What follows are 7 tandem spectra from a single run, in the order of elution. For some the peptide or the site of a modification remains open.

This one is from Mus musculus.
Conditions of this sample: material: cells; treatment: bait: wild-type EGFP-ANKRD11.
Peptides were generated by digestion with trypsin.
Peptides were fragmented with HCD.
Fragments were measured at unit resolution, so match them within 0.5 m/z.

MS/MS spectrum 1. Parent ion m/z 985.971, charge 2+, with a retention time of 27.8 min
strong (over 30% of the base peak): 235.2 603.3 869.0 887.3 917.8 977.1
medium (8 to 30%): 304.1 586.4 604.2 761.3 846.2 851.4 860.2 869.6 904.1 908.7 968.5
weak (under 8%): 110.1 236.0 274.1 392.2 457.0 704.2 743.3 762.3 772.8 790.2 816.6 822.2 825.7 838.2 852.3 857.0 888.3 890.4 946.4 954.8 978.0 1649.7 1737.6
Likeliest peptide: HPSQSTVC[Carbamidomethyl]QK[Carbamidomethyl]GTPNSASK
ID confidence: more likely than not
Ions assigned:
- 392.2: y4
- 603.3: y6
- 704.2: y7
- 761.3: y8
- 946.4: y9
- 825.7: y15 2+
- 869.0: y16 2+
- 917.8: y17 2+
- 235.2: b2
- 1737.6: b16
- 586.4: y6-NH3
- 743.3: y8-H2O
- 908.7: y17-H2O 2+
- 304.1: b3-H2O
- 904.1: b17-H2O 2+
- 977.1: parent-H2O 2+
- 604.2: y6 M+1
- 762.3: y8 M+1

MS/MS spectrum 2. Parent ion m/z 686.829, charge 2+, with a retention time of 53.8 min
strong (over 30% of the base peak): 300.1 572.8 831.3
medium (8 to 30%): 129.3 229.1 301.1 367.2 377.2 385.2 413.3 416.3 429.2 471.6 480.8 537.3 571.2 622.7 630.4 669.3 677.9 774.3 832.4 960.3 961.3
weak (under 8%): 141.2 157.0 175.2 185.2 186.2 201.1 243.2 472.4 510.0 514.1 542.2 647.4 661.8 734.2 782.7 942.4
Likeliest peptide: LDAIEPYH[Carbamidomethyl]SDR
ID confidence: more likely than not
Ions assigned:
- 175.2: y1
- 377.2: y3
- 571.2: y4
- 734.2: y5
- 831.3: y6
- 416.3: y6 2+
- 960.3: y7
- 480.8: y7 2+
- 537.3: y8 2+
- 572.8: y9 2+
- 630.4: y10 2+
- 229.1: b2
- 300.1: b3
- 413.3: b4
- 542.2: b5
- 157.0: y1-H2O
- 942.4: y7-H2O
- 201.1: a2
- 385.2: a4
- 677.9: parent-H2O 2+
- 832.4: y6 M+1
- 961.3: y7 M+1

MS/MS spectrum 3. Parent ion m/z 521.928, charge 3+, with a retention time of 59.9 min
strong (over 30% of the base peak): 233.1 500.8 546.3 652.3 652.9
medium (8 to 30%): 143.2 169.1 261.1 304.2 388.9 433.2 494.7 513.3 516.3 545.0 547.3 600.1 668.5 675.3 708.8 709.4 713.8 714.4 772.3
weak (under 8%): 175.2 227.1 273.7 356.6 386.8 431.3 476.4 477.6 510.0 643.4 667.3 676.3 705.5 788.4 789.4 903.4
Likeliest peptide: M[Oxidation]LSQK[Carbamidomethyl]DLEIEER
ID confidence: more likely than not
Ions assigned:
- 175.2: y1
- 304.2: y2
- 433.2: y3
- 546.3: y4
- 273.7: y4 2+
- 675.3: y5
- 788.4: y6
- 903.4: y7
- 545.0: y8 2+
- 652.3: y10 2+
- 708.8: y11 2+
- 261.1: b2
- 476.4: b4
- 388.9: b6 2+
- 510.0: b8 2+
- 500.8: b8-H2O 2+
- 233.1: a2
- 547.3: y4 M+1
- 676.3: y5 M+1

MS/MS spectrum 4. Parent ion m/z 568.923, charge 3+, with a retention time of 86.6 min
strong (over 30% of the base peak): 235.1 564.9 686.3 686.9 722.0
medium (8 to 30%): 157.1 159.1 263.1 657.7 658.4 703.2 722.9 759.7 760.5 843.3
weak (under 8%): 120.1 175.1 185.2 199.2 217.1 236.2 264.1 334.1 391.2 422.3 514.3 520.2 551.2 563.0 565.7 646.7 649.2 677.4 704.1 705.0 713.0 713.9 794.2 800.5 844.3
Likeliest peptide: DFAGWTALH[Carbamidomethyl]EAC[Carbamidomethyl]NR
ID confidence: more likely than not
Ions assigned:
- 175.1: y1
- 520.2: y4
- 649.2: y5
- 843.3: y6
- 422.3: y6 2+
- 514.3: y8 2+
- 564.9: y9 2+
- 657.7: y10 2+
- 686.3: y11 2+
- 722.0: y12 2+
- 263.1: b2
- 334.1: b3
- 391.2: b4
- 157.1: y1-H2O
- 235.1: a2
- 563.0: parent-H2O 3+
- 120.1: imm(F)
- 159.1: imm(W)
- 844.3: y6 M+1

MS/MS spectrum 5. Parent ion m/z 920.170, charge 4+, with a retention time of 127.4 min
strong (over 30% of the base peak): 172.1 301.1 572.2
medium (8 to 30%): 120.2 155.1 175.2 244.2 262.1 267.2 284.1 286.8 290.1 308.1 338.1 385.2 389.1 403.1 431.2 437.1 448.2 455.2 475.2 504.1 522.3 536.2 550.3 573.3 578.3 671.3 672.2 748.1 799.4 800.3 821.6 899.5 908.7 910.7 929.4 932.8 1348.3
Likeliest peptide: GNEFFC[Carbamidomethyl]EVDEDYIQDKFNLTGLNEQ[Deamidated]VPHYR
ID confidence: about even
Runners-up: GNEFFC[Carbamidomethyl]EVDEDYIQDKFNLTGLNEQVPHYR via the M+1 peak (less likely); GNEFFC[Carbamidomethyl]EVDEDYIQDKFNLTGLN[Deamidated]EQVPHYR (less likely); GNEFFC[Carbamidomethyl]EVDEDYIQDKFN[Deamidated]LTGLNEQVPHYR (less likely)
Ions assigned, assuming the first:
- 175.2: y1
- 338.1: y2
- 475.2: y3
- 572.2: y4
- 286.8: y4 2+
- 671.3: y5
- 800.3: y6
- 929.4: y7
- 522.3: y8 2+
- 1348.3: y22 2+
- 172.1: b2
- 301.1: b3
- 448.2: b4
- 155.1: b2-NH3
- 284.1: b3-NH3
- 431.2: b4-NH3
- 120.2: imm(F)
- 573.3: y4 M+1
- 672.2: y5 M+1

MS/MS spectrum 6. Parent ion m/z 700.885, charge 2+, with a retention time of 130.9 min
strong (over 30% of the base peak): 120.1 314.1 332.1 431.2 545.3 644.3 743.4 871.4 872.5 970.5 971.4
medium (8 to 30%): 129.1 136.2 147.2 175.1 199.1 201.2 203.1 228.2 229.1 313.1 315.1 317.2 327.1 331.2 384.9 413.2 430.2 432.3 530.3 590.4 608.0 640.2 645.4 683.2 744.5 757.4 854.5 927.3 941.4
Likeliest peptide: DSQ[Deamidated]VVQVVLDGLK
ID confidence: almost certain
Mods: deamidation on Q3 | Chemical formula: C61H105N15O22 | Monoisotopic mass: 1399.7559 Da | Organism: Mus musculus | Order taken from the database: D1-S2, L9-D10, G11-L12
Ions assigned:
- 147.2: y1
- 317.2: y3
- 545.3: y5
- 644.3: y6
- 743.4: y7
- 871.4: y8
- 970.5: y9
- 203.1: b2
- 332.1: b3
- 431.2: b4
- 530.3: b5
- 757.4: b7
- 129.1: y1-H2O
- 854.5: y8-NH3
- 314.1: b3-H2O
- 413.2: b4-H2O
- 640.2: b6-H2O
- 175.1: a2
- 645.4: y6 M+1
- 744.5: y7 M+1
- 872.5: y8 M+1
- 971.4: y9 M+1

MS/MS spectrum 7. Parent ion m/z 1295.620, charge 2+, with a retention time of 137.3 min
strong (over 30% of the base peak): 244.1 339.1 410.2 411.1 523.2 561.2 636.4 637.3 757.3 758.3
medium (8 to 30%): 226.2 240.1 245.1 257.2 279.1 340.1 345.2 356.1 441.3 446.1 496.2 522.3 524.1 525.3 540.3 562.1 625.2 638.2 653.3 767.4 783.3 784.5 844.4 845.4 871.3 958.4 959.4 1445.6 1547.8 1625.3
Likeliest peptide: QQVALLMQMTAEESAN[Deamidated]SPVDTTPK
ID confidence: about even
Runners-up: QQVALLMQ[Deamidated]MTAEESANSPVDTTPK (less likely)
The fragments leave the site open.
Ions assigned, assuming the first:
- 244.1: y2
- 345.2: y3
- 446.1: y4
- 561.2: y5
- 757.3: y7
- 844.4: y8
- 959.4: y9
- 1547.8: y15
- 257.2: b2
- 356.1: b3
- 540.3: b5
- 653.3: b6
- 784.5: b7
- 226.2: y2-H2O
- 240.1: b2-NH3
- 339.1: b3-NH3
- 410.2: b4-NH3
- 522.3: b5-H2O
- 523.2: b5-NH3
- 636.4: b6-NH3
- 767.4: b7-NH3
- 625.2: a6
- 1445.6: a13
- 411.1: b4-NH3 M+1
- 524.1: b5-NH3 M+1
- 637.3: b6-NH3 M+1